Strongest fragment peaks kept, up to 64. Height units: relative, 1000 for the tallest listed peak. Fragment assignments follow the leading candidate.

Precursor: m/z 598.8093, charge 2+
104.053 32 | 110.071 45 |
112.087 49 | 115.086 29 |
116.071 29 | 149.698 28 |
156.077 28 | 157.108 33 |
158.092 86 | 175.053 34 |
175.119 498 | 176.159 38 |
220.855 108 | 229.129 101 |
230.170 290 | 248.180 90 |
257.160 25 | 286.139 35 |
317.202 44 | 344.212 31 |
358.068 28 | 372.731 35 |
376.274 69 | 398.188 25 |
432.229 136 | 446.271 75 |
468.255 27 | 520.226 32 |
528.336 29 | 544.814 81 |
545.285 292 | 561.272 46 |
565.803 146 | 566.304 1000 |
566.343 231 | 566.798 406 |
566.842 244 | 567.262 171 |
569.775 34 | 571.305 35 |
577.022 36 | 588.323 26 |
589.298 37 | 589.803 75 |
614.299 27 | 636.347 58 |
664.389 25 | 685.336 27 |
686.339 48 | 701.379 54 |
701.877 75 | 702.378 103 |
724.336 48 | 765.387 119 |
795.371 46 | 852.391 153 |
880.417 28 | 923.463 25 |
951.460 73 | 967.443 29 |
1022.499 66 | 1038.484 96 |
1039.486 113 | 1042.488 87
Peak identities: 175.119 [y1] | 636.347 [y6] | 765.387 [y7] | 880.417 [y8] | 317.202 [b1] | 432.229 [b2] | 561.272 [b3] | 724.336 [b4] | 795.371 [b5] | 852.391 [b6] | 951.460 [b7] | 1022.499 [b8] | 157.108 [y1-H2O] | 158.092 [y1-NH3] | 229.129 [y2-NH3] | 923.463 [a7] | 589.803 [p-H2O²⁺] | 112.087 [imm(R-NH3)] | 230.170 [whole tag]
Putative peptide: (tmt)-SDEYAGVAR
Match probability: 0.99
Mods: a TMT 6/10/11-plex tag on the N-terminus
Elemental formula: C48[13C]4H82N13[15N]O18
Share of listed intensity explained: 31%
Backbone bonds with an ion: 8 of 8
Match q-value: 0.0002
Residues whose order the peaks leave open: none

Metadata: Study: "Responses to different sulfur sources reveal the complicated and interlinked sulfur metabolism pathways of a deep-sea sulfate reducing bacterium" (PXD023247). The sample analysed here came from Oceanidesulfovibrio marinus. Sample conditions: run type: fraction series; strain: CS1; material: cells. Protease for the digest: trypsin. Acquisition: HCD on Q Exactive Plus.